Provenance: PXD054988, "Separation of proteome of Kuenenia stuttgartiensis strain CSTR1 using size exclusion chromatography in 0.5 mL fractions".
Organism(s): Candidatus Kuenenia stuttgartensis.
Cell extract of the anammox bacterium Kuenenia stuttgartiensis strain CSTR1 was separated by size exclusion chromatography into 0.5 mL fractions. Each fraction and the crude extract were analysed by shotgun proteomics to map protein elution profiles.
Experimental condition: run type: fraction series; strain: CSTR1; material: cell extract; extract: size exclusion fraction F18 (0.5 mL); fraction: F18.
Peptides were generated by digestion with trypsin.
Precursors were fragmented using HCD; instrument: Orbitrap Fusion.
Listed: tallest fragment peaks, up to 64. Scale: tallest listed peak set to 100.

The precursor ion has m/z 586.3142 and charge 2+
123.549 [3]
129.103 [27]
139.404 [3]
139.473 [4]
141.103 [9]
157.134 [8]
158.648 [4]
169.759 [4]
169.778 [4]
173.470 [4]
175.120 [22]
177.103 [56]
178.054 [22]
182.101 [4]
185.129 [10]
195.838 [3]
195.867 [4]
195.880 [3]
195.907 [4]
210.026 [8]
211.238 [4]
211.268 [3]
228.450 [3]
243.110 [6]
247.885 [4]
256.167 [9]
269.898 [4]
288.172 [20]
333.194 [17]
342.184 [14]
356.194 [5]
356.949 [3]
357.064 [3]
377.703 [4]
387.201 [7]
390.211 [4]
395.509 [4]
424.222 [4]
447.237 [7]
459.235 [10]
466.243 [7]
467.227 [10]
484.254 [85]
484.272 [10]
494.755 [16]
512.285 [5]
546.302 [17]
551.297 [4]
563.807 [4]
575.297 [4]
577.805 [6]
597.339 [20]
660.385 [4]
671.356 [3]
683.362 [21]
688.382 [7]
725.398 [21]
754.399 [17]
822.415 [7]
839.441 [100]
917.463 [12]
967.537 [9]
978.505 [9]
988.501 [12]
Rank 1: (cam)-FKNQLPPDR (85%)
Modified residues: carbamidomethylation on the N-terminus; Molecular formula: C52H82N16O15; Precursor mass error: -0.6 ppm; Backbone bonds with an ion: 7 of 8; Protein match: peptidylprolyl isomerase (surA, Q1PW67); Species: Kuenenia stuttgartiensis; Neutral mass: 1170.614 Da; Order not fixed by the main ion series: P7-D8
Identified fragments: y7 839.441, y4 484.254, a1 177.103, y1 175.120, y6 725.398, y5 597.339, b2 333.194, y8^2 484.272, y4-NH3 467.227, y8 967.537, b5 688.382, y7-NH3 822.415, y4-H2O 466.243, y3 387.201, b3 447.237, p-NH3^2 577.805, int NQ 243.110, int NQL 356.194, b4 575.297, a5 660.385, b5-NH3 671.356